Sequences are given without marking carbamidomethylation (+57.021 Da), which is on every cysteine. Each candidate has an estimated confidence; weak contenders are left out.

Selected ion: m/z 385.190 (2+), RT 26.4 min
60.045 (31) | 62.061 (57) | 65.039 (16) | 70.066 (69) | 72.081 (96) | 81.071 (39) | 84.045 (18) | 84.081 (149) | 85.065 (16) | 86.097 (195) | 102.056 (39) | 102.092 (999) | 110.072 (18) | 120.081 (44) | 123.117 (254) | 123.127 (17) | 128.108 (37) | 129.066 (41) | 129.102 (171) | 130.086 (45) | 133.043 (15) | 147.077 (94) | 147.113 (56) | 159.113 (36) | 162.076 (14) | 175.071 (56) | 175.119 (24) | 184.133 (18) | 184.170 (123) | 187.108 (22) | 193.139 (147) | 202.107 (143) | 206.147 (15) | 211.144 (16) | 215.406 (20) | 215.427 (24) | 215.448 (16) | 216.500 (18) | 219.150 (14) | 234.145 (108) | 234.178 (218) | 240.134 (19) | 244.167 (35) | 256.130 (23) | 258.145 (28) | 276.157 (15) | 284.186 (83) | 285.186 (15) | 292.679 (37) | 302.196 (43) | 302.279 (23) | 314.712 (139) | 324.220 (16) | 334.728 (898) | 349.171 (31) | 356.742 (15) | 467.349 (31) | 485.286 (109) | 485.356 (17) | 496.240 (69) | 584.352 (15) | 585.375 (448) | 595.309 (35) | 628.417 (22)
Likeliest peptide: SSVFDSK (fairly high)
Molecular formula: C33H52N8O13
Theoretical neutral mass: 768.3654 Da
Taxon: Ectocarpus siliculosus
Measured neutral mass: 768.365 Da
Order not fixed by the main ion series: none
Peak assignments: 60.05 a1+, 72.08 Imm-V, 84.08 Imm-K-NH3, 120.08 Imm-F, 129.10 y1-H2O+, 130.09 y1-NH3+, 147.08 a2+, 147.11 y1+, 175.07 b2+, 234.15 y2+, 256.13 b3-H2O+, 349.17 y3+, 496.24 y4+, 595.31 y5+

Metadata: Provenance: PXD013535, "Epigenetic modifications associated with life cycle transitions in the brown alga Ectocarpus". This sample is of Ectocarpus siliculosus origin. Conditions of this sample: strain: Ec32; material: histones from isolated nuclei; extract: acid-extracted histones, SDS-PAGE gel band, protease digest. Enzyme used for proteolysis: trypsin. Acquisition details: instrument Q Exactive HF-X, fragmentation HCD.